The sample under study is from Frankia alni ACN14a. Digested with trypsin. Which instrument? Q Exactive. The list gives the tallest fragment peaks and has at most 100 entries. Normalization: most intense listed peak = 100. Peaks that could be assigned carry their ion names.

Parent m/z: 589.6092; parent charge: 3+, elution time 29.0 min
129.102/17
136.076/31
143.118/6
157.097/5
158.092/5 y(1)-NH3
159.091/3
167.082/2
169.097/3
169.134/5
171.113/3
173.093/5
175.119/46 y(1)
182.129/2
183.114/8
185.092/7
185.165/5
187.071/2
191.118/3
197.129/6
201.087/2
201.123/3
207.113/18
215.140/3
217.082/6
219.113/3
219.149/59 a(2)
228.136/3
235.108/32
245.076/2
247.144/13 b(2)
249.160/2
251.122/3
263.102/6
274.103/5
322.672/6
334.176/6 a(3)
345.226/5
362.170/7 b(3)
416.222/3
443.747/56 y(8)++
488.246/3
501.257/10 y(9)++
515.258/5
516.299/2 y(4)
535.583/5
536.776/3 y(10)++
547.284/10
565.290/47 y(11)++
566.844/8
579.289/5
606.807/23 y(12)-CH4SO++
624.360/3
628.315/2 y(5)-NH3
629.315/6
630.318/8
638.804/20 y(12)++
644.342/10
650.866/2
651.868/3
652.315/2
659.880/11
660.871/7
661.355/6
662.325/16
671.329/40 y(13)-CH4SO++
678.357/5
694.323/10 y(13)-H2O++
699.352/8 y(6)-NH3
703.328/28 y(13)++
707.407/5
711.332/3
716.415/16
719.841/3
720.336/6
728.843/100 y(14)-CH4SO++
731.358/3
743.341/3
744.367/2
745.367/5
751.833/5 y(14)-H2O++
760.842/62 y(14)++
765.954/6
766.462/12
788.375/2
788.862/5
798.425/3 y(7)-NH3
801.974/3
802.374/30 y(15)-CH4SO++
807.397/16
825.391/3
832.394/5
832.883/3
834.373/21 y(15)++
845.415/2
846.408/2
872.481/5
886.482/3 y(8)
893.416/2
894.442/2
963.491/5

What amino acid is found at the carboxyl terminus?
Arginine, i.e. R.

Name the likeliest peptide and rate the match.
VFDEM[+15.9949]GADAVAEANRR
ID confidence: confident, 99%
Probably mixed in: TDGVEVYPGSR [z=2] - 217.08 b(2) | 274.10 b(3) | 416.22 y(4) | 579.29 y(5) | 678.36 y(6) | 807.40 y(7) | 963.49 y(9)